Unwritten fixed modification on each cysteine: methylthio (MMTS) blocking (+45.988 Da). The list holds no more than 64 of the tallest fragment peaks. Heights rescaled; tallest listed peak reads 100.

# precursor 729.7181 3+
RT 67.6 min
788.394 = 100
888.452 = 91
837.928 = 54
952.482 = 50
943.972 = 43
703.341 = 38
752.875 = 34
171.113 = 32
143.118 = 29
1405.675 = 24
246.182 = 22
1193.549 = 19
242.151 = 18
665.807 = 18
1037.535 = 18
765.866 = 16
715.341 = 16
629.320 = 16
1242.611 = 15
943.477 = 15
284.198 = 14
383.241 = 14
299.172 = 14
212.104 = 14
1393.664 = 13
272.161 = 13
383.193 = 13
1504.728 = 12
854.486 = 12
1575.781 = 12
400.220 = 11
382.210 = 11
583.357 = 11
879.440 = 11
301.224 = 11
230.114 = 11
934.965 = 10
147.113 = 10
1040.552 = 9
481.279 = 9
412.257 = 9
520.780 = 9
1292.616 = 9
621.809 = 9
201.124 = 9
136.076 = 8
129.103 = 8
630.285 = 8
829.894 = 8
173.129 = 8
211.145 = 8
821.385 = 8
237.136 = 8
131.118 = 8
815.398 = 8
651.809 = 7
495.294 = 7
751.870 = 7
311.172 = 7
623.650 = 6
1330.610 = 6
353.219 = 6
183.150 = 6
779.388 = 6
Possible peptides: {"LGIQTVAVYSDADRDSLHVK": 0.99}
Modified residues: none; Chemical formula: C95H155N27O32; Share of listed intensity explained: 75%; Cleavages seen: 15 of 19; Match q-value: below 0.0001; Neutral mass: 2186.132 Da
Assigned peaks: 147.113 = y1, 246.182 = y2, 383.241 = y3, 583.357 = y5, 854.486 = y7, 1040.552 = y9, 520.780 = y9++, 1242.611 = y11, 621.809 = y11++, 1405.675 = y12, 703.341 = y12++, 752.875 = y13++, 1575.781 = y14, 788.394 = y14++, 837.928 = y15++, 888.452 = y16++, 952.482 = y17++, 1037.535 = y19++, 171.113 = b2, 284.198 = b3, 412.257 = b4, 129.103 = y1-H2O, 779.388 = y14-H2O++, 879.440 = y16-H2O++, 943.477 = y17-H2O++, 943.972 = y17-NH3++, 495.294 = b5-H2O, 143.118 = a2, 173.129 = internal-TV-CO, 201.124 = internal-TV, 212.104 = internal-QT-H2O, 230.114 = internal-QT, 237.136 = internal-HV, 242.151 = internal-IQ, 272.161 = internal-TVA, 299.172 = internal-GIQ, 400.220 = internal-GIQT, 136.076 = Y immonium

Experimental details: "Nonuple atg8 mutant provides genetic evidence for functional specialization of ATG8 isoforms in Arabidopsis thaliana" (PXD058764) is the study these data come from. Biological source: Arabidopsis thaliana. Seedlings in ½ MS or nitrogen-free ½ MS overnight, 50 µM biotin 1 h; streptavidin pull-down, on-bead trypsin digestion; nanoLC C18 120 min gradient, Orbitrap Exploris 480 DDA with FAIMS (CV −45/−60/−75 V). The sample: strain: Col-0; material: seedlings, 7-day-old; extract: streptavidin pull-down of biotinylated proteins, on-bead trypsin digest. Enzyme used for proteolysis: trypsin. The spectra come from Orbitrap Exploris 480, and fragmentation was by HCD.